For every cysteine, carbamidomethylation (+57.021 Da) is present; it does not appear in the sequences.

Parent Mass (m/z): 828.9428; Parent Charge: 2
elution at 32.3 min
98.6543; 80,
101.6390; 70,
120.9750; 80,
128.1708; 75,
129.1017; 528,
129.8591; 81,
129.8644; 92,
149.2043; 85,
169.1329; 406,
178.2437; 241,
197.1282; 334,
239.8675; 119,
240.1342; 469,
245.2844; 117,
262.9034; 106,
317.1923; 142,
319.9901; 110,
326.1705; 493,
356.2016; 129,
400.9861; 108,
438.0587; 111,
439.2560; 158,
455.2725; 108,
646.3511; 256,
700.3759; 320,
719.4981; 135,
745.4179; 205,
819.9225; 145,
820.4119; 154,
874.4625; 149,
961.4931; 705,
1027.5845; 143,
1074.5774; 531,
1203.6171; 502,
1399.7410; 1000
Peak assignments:
169.1329  int(PV-CO)
197.1282  int(PV)
240.1342  b2-H2O
317.1923  y3
326.1705  int(PVE)
439.2560  int(PVEL)
646.3511  y6
700.3759  y13++
745.4179  y7
874.4625  y8
961.4931  y9
1074.5774  y10
1203.6171  y11
1399.7410  y13
Suggested sequence: EKPVELSEVTVEAAR (prob. 99%)
Calculated monoisotopic mass: 1655.8730 Da; Precursor mass error: -1.2 ppm; Backbone bonds with an ion: 8 of 14; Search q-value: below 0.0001; Residues the ladder does not order: E1-K2, P3-V4, T10-E12, A13-R15

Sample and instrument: The sample material stems from Prevotella intermedia ATCC 25611 = DSM 20706. Conditions of this sample: strain: ATCC 25611; medium: brain-heart infusion and tryptic soy broth with hemin, vitamin K and cysteine; time: 24 h growth. enzyme=trypsin. The peptides were measured on Orbitrap Fusion Lumos.